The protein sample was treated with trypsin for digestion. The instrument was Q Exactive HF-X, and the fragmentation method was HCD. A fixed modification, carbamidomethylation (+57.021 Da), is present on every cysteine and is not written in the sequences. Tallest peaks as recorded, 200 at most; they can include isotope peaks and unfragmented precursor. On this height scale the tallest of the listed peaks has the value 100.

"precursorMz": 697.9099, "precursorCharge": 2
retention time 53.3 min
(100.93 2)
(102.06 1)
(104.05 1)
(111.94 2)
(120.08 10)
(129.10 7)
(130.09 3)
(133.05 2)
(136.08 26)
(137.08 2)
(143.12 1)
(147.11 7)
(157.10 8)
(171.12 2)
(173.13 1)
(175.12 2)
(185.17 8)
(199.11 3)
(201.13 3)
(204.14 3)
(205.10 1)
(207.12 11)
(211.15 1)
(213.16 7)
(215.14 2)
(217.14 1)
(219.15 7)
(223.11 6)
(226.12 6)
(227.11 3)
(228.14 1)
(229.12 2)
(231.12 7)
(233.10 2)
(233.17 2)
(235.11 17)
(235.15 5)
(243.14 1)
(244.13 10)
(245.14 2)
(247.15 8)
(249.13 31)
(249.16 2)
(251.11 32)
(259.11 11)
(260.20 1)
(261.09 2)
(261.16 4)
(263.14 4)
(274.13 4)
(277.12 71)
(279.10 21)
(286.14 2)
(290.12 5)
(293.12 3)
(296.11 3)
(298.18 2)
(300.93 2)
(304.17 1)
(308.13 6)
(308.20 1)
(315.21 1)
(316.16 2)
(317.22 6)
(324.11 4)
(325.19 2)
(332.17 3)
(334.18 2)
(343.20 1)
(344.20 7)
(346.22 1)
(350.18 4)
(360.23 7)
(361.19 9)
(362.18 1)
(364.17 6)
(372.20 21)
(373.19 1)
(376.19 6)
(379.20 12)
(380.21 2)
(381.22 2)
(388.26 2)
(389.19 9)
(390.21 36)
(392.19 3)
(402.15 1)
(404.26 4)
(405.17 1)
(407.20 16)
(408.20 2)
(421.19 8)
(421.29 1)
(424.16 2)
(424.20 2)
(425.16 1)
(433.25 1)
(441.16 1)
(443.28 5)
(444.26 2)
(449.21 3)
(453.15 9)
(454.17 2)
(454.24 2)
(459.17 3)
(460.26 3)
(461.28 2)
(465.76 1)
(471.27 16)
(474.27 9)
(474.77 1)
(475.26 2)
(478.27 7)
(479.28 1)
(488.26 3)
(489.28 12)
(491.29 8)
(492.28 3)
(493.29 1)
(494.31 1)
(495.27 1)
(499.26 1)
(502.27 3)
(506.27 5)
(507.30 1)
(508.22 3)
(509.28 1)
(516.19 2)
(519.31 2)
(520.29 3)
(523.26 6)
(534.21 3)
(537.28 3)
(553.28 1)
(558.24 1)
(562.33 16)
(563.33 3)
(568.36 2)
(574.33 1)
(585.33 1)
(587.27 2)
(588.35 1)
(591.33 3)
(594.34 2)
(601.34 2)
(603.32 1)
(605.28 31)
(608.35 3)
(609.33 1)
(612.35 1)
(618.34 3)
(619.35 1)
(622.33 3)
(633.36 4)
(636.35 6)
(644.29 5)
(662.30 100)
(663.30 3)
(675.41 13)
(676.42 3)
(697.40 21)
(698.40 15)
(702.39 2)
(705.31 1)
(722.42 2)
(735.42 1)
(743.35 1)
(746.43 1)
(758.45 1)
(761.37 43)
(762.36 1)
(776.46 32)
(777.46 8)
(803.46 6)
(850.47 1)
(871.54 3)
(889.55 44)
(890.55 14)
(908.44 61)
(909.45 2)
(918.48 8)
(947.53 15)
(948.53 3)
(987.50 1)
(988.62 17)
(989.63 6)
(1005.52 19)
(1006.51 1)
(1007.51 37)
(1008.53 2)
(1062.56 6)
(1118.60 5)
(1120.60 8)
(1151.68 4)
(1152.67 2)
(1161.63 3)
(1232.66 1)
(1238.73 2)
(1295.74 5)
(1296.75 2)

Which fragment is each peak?
147.11 y(1), 260.20 y(2), 317.22 y(3), 404.26 y(4), 491.29 y(5), 562.33 y(6), 675.41 y(7), 776.46 y(8), 889.55 y(9), 988.62 y(10), 1151.68 y(11), 1238.73 y(12), 1295.74 y(13), 157.10 b(2), 244.13 b(3), 407.20 b(4), 506.27 b(5), 130.09 y(1)-NH3, 758.45 y(8)-H2O, 871.54 y(9)-H2O, 226.12 b(3)-H2O, 389.19 b(4)-H2O, 488.26 b(5)-H2O, 601.34 b(6)-H2O, 702.39 b(7)-H2O, 129.10 a(2), 379.20 a(4), 478.27 a(5), 290.12 int. GSY-H2O, 308.13 int. GSY, 332.17 int. SYV-H2O, 350.18 int. SYV, 136.08 imm. Y, 137.08 imm. Y isotope, 245.14 b(3) isotope, 380.21 a(4) isotope, 479.28 a(5) isotope, 563.33 y(6) isotope, 676.42 y(7) isotope, 777.46 y(8) isotope, 890.55 y(9) isotope, 989.63 y(10) isotope, 1296.75 y(13) isotope

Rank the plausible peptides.
VGSYVLTIASSGLK
Posterior probability: 0.99
Apparently also in the isolation window: EFIVFVGPSGCGK/2 at m/z 698.86, with 204.14 y(2), 277.12 b(2), 364.17 y(3), 390.21 b(3), 421.19 y(4), 489.28 b(4), 508.22 y(5), 605.28 y(6), 636.35 b(5), 662.30 y(7), 735.42 b(6), 761.37 y(8), 908.44 y(9), 1007.51 y(10), 1120.60 y(11)